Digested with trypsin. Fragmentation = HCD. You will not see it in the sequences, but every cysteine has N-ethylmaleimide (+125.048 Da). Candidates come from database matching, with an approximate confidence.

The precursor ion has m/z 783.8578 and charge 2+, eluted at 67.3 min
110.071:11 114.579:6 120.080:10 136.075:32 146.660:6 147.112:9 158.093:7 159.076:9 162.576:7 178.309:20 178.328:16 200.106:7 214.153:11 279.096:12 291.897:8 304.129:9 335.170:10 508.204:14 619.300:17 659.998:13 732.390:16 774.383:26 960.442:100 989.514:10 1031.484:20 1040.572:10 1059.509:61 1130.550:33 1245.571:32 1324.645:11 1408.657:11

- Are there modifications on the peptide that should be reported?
  No, none.

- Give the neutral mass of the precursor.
  1565.701 Da, calculated as (m/z − 1.00728) × 2.

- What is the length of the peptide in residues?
  Peptide length = 13 residues.

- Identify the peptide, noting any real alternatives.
  GTYDAVCLSDELR
ID confidence: 0.99

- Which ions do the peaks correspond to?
  136.075 Imm-Y | 158.093 y1-NH3 | 159.076 b2 | 279.096 int(YD) | 304.129 b3-H2O | 508.204 b5 | 619.300 y5 | 732.390 y6 | 960.442 y7 | 1059.509 y8 | 1130.550 y9 | 1245.571 y10 | 1408.657 y11

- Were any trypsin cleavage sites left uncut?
  No missed cleavages.